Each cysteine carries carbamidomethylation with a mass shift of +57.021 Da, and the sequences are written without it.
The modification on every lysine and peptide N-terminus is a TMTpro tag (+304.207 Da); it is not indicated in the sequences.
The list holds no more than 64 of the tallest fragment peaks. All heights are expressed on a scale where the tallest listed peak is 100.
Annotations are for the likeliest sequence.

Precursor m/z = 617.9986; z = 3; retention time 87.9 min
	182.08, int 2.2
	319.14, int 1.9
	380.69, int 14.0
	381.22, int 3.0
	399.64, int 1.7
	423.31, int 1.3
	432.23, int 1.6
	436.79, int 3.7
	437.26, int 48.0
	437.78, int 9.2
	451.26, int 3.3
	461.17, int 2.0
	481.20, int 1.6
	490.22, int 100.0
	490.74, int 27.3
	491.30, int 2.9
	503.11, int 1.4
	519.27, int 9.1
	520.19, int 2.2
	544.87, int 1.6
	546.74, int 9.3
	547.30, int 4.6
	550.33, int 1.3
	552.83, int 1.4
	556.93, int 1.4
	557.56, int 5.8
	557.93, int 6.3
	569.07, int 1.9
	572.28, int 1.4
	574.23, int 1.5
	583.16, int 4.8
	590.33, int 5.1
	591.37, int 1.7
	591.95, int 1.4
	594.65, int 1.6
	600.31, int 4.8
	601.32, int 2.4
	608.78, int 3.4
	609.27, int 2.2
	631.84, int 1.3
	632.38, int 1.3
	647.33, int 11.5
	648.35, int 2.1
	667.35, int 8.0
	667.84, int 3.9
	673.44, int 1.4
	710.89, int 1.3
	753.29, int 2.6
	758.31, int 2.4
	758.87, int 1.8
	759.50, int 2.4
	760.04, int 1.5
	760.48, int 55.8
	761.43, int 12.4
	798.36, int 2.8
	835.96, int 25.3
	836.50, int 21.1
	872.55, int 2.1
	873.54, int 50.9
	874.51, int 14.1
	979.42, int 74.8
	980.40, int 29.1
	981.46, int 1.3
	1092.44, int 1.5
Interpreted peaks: 182.08 -> y1, 380.69 -> b5 2+, 437.26 -> b6 2+, 490.22 -> y8 2+, 491.30 -> b2, 519.27 -> y4, 520.19 -> y4 isotope, 546.74 -> y9 2+, 647.33 -> b4, 648.35 -> b4 isotope, 667.35 -> b10 2+, 753.29 -> y6, 760.48 -> b5, 761.43 -> b5 isotope, 835.96 -> b13 2+, 873.54 -> b6, 874.51 -> b6 isotope, 979.42 -> y8, 980.40 -> y8 isotope
Leading candidate: ADVGLIPEYASLHY [99%]
Molecular formula: C80[13C]7H131N17[15N]2O25 | Calculated mass: 1850.9739 Da | Mass error: +0.0 ppm | Explained intensity: 75% | Cleavages seen: 7 of 13 | Organism: Streptomyces formicae | Neutral mass: 1850.974 Da | Termini: one end was not made by the enzyme | Order taken from the database: A1-D2, V3-G4, P7-E8, Y9-A10, S11-H13

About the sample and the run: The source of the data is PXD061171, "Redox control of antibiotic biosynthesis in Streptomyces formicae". Species of origin: Streptomyces formicae. Conditions of this sample: material: whole-cell biomass; medium: SFM agar; time: 5 days growth. Proteolytic enzyme: trypsin. Instrument: Orbitrap Eclipse, CID. The fragment scans are low resolution (about ±0.5 m/z).